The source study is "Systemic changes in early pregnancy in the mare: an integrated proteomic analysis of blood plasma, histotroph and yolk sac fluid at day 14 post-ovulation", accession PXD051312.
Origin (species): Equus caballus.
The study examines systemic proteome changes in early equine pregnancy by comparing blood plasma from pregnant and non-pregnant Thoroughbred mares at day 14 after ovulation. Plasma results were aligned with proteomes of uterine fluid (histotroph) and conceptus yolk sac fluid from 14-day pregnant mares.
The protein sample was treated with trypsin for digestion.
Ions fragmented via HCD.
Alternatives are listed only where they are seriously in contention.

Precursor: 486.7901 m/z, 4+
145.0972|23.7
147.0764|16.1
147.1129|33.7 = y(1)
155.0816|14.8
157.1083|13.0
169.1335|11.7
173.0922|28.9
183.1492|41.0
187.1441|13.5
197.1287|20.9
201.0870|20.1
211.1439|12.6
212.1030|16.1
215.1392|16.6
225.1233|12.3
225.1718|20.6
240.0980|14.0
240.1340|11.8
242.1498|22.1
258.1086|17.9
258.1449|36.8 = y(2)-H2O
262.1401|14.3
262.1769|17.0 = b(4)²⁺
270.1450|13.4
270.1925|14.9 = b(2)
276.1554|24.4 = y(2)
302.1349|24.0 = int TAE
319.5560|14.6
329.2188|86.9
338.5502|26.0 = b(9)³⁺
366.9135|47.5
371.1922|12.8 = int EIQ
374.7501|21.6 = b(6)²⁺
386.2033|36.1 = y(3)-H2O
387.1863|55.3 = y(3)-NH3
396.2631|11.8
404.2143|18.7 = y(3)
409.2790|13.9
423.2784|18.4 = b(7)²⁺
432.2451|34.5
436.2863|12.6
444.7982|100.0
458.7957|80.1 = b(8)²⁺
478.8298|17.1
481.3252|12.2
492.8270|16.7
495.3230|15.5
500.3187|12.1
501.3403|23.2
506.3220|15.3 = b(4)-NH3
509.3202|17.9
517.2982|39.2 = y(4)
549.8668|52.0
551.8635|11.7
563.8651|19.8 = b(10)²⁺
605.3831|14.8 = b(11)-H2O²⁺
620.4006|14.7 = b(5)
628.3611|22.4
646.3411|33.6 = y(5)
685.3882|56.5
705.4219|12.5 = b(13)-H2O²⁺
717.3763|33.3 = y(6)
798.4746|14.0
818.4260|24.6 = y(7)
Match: RIPRPKPAPLTAEIQEK [0.99]
Modified residues: none
Chemical formula: C87H150N26O24
Theoretical neutral mass: 1943.1316 Da
Error: -0.2 ppm
Bond coverage: 14 of 16
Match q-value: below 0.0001
Order not fixed by the main ion series: R1-I2, P3-R4